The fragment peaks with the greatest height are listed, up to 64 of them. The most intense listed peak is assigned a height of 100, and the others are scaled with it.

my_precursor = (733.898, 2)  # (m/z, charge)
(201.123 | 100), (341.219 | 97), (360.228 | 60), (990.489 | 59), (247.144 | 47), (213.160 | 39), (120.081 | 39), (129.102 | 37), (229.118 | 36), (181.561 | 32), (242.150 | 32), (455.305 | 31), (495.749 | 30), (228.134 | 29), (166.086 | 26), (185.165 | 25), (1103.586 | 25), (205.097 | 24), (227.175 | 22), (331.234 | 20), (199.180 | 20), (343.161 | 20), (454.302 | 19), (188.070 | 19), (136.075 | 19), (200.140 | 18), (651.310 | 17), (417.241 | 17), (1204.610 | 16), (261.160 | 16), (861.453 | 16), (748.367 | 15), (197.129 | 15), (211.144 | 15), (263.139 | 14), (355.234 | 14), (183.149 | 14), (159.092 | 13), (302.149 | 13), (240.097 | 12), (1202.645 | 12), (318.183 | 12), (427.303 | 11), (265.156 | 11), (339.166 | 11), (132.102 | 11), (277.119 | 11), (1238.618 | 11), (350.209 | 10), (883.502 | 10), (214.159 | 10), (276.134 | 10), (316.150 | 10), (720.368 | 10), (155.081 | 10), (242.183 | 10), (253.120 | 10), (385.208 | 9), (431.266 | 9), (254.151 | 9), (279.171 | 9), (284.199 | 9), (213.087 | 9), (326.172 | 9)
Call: IAHDVDPIELVVF
Chance of being right: 99%
Next best: none close
Modified residues: none
Formula: C69H107N15O20
Calculated mass: 1465.7817 Da
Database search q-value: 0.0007
Species: Homo sapiens
Observed mass: 1465.781 Da
Ions assigned:
(201.123 | 100) n/a, (341.219 | 97) n/a, (360.228 | 60) n/a, (990.489 | 59) b9, (247.144 | 47) y2-H2O, (213.160 | 39) n/a, (120.081 | 39) imm(F), (129.102 | 37) n/a, (229.118 | 36) n/a, (181.561 | 32) n/a, (242.150 | 32) n/a, (455.305 | 31) n/a, (495.749 | 30) b9++, (228.134 | 29) n/a, (166.086 | 26) y1, (185.165 | 25) n/a, (1103.586 | 25) b10, (205.097 | 24) n/a, (227.175 | 22) n/a, (331.234 | 20) n/a, (199.180 | 20) n/a, (343.161 | 20) n/a, (454.302 | 19) n/a, (188.070 | 19) n/a, (136.075 | 19) n/a, (200.140 | 18) n/a, (651.310 | 17) b6, (417.241 | 17) n/a, (1204.610 | 16) n/a, (261.160 | 16) n/a, (861.453 | 16) b8, (748.367 | 15) b7, (197.129 | 15) n/a, (211.144 | 15) n/a, (263.139 | 14) n/a, (355.234 | 14) n/a, (183.149 | 14) n/a, (159.092 | 13) n/a, (302.149 | 13) n/a, (240.097 | 12) n/a, (1202.645 | 12) b11, (318.183 | 12) n/a, (427.303 | 11) n/a, (265.156 | 11) y2, (339.166 | 11) n/a, (132.102 | 11) n/a, (277.119 | 11) n/a, (1238.618 | 11) n/a, (350.209 | 10) n/a, (883.502 | 10) n/a, (214.159 | 10) n/a, (276.134 | 10) n/a, (316.150 | 10) n/a, (720.368 | 10) a7, (155.081 | 10) n/a, (242.183 | 10) n/a, (253.120 | 10) n/a, (385.208 | 9) n/a, (431.266 | 9) n/a, (254.151 | 9) n/a, (279.171 | 9) n/a, (284.199 | 9) n/a, (213.087 | 9) n/a, (326.172 | 9) n/a

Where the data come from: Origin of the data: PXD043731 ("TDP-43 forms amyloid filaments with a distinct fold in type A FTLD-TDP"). The sample was obtained from Homo sapiens. The protease used was chymotrypsin. Recorded with HCD fragmentation (instrument: Orbitrap Eclipse).